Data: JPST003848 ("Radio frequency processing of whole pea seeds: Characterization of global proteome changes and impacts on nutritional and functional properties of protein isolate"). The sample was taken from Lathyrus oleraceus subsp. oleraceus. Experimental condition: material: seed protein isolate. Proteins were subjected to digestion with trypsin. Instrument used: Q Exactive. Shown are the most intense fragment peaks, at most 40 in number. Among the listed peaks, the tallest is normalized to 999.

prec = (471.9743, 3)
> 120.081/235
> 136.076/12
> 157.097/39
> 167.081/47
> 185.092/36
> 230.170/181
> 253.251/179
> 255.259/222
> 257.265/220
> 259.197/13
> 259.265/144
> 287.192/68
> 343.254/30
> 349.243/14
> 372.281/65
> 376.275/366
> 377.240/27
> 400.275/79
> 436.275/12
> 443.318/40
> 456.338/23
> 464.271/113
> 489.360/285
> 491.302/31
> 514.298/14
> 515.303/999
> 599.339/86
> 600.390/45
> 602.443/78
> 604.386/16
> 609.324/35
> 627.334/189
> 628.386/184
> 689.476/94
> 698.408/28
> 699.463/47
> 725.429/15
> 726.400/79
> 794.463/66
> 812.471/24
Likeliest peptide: [+229.1629]-GIDIPSLLK[+229.1629], probability 75%; else [+229.1629]-GLDIPSLLK[+229.1629], probability 25%
The sequence fits with Ile and with Leu.
Explained peaks under the best match: 376.28 (y1), 489.36 (y2), 602.44 (y3), 689.48 (y4), 287.19 (b1), 400.28 (b2), 515.30 (b3), 628.39 (b4), 812.47 (b6), 794.46 (b6-H2O), 259.20 (a1), 372.28 (a2), 600.39 (a4), 157.10 (int PS-CO), 167.08 (int PS-H2O), 185.09 (int PS), 230.17 (tag ion)